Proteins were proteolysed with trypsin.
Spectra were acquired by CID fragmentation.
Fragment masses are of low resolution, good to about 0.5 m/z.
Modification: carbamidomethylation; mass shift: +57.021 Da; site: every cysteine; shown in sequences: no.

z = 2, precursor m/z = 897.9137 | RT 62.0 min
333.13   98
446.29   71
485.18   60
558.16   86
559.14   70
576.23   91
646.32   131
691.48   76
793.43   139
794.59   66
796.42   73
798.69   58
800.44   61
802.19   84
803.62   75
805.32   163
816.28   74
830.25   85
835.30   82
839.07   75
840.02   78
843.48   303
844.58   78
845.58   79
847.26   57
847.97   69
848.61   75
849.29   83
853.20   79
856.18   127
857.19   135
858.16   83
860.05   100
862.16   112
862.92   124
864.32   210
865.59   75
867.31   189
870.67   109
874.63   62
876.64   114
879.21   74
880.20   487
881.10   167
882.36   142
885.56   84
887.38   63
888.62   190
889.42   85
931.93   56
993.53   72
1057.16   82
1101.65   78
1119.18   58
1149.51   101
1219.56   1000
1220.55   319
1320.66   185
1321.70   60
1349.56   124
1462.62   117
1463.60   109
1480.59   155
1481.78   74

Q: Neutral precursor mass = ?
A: The expression (m/z − 1.00728) × 2 evaluates to 1793.813 Da.

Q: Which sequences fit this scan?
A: {"NAECTPEEAFSIIGEK": "99%"}

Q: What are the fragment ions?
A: y3 +GEK 333.13 | y4 +I 446.29 | y6 +SI 646.32 | y7 +F 793.43 | y8 +A 864.32 | y9 +E 993.53 | y11 +PE 1219.56 | y12 +T 1320.66 | y13 +C 1480.59 | y14++ +E 805.32 | b5 576.23 | b7 +PE 802.19 | b10 +EAF 1149.51 | b12 +SI 1349.56 | b13 +I 1462.62 | y14-H2O++ 796.42 | b5-H2O 558.16 | y7 isotope 794.59 | y11 isotope 1220.55 | y12 isotope 1321.70 | y13 isotope 1481.78

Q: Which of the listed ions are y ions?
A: y3, y4, y6, y7, y8, y9, y11, y12, y13 and y14.